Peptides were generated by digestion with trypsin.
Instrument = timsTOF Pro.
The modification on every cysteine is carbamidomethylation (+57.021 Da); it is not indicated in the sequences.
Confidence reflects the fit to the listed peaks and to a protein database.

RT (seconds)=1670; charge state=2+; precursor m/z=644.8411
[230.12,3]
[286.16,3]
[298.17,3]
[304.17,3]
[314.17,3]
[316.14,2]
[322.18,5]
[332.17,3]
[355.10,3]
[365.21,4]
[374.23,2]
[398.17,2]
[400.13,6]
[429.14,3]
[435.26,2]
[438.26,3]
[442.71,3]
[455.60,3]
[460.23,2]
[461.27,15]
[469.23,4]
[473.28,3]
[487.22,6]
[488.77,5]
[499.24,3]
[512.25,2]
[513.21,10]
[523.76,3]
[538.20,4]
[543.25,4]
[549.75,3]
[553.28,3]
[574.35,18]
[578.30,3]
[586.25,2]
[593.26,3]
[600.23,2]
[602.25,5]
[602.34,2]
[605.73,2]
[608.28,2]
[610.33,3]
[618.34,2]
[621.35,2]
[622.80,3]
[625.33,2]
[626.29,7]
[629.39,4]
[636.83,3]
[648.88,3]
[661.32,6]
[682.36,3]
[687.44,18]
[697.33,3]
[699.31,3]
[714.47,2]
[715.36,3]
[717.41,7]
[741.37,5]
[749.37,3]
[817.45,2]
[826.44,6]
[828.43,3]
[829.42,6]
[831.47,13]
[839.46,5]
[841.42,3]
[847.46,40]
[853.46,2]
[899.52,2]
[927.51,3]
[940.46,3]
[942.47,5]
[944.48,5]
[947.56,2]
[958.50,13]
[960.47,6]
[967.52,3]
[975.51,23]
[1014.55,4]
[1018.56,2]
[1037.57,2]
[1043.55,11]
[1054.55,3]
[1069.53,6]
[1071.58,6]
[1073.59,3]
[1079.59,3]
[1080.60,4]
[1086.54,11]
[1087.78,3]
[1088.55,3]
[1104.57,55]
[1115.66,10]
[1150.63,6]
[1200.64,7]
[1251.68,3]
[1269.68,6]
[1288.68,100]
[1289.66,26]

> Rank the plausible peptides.
AIEQCLLSGVAK
Match confidence: 99%

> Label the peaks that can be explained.
314.17  b3+
374.23  y4+
461.27  y5+
574.35  y6+
602.25  b5+
687.44  y7+
697.33  b6-H2O+
828.43  b7+
847.46  y8+
958.50  y9-NH3+
975.51  y9+
1086.54  y10-H2O+
1104.57  y10+
1200.64  y11-NH3+
1288.68  p+

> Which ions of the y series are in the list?
y4, y5, y6, y7, y8, y9 and y10.

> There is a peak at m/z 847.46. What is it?
m/z 847.46 is labelled y8+, which refers to the last 8 residues (CLLSGVAK), charge 1+.

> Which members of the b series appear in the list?
b3, b5 and b7.